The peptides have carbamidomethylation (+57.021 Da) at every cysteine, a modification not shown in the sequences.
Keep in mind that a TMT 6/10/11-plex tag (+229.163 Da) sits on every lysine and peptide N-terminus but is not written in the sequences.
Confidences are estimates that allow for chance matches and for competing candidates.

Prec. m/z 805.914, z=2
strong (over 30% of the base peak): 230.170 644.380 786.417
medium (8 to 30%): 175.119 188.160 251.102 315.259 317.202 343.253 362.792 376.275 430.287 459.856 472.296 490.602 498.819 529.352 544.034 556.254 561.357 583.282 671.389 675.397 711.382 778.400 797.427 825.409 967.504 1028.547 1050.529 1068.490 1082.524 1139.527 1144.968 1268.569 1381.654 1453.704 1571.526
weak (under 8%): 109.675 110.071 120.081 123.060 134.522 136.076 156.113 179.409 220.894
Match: IEAQDIEASSYR
Posterior probability: 99%
Intensity explained: 49%
Backbone bonds with an ion: 7 of 11
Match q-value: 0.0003
Protein match: Complement C5 (C5, A0ABI7X0N2)
Protein positions: 1382-1393
Species: Felis catus
Residues the ladder does not order: I6-E7, A8-Y11
Ions assigned:
mz,ion
136.076,immonium Y
175.119,y_1
230.170,intact tag
315.259,a_1
343.253,b_1
472.296,b_2
583.282,y_5
671.389,b_4
786.417,b_5
825.409,y_7
1028.547,b_7
1068.490,y_9
1139.527,y_10
1268.569,y_11
Probable co-eluting peptide: SLVDYENANK (2+), giving y_1 376.275, b_2 430.287, b_3 529.352, y_3 561.357, b_4 644.380, y_4 675.397, y_6 967.504, b_7 1050.529, y_7 1082.524

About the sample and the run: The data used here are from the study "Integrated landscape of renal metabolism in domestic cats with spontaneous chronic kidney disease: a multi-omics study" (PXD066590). Taxonomy: Felis catus. Protein cleavage by trypsin. The experiment used Orbitrap Fusion Lumos as its mass spectrometer.